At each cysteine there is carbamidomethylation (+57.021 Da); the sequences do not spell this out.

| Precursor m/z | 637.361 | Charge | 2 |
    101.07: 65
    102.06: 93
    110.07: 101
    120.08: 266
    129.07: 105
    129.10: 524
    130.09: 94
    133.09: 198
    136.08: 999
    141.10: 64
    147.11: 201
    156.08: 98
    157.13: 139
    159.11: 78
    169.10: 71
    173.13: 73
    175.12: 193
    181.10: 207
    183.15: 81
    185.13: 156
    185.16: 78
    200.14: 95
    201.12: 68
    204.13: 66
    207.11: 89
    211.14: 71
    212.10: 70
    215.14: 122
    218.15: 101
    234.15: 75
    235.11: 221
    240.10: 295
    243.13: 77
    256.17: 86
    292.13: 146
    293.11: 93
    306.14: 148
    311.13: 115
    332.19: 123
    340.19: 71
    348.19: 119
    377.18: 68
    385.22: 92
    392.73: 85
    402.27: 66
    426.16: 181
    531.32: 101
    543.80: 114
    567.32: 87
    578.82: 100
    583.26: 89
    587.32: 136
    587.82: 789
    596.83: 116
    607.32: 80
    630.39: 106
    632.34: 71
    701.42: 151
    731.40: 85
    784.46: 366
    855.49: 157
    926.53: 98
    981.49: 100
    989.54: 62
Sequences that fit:
#1 LAYAAPELIQGK (confident, 99%)
Chemical formula: C59H96N14O17 | Explained intensity: 39% | Bonds covered: 8 of 11 | Protein match: Maternal embryonic leucine zipper kinase (MELK, Q14680) | Protein's organism: Homo sapiens | Neutral mass: 1272.707 Da | Termini: one end was not made by the enzyme | Order not shown by the fragments: L1-A2, E7-I9
Interpreted peaks: 101.07 -> imm. Q | 102.06 -> imm. E | 129.10 -> y1-H2O | 130.09 -> y1-NH3 | 136.08 -> imm. Y | 147.11 -> y1 | 157.13 -> a2 | 185.13 -> b2 | 204.13 -> y2 | 306.14 -> AYA internal | 332.19 -> y3 | 340.19 -> PEL internal | 348.19 -> b3 | 377.18 -> AYAA internal | 392.73 -> y7 2+ | 587.32 -> b6 | 784.46 -> y7 | 855.49 -> y8 | 926.53 -> y9

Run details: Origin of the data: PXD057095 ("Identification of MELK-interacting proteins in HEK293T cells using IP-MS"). Origin (species): Homo sapiens. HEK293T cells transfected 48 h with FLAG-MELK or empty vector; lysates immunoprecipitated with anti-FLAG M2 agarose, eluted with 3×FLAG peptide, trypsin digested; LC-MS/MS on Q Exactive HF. Recorded for this sample: strain: HEK293T; material: cell lysate; extract: anti-FLAG immunoprecipitate, 3×FLAG peptide eluate; time: 48 h after transfection. The protease here was trypsin. Instrument used: Q Exactive HF. Fragmentation used: HCD.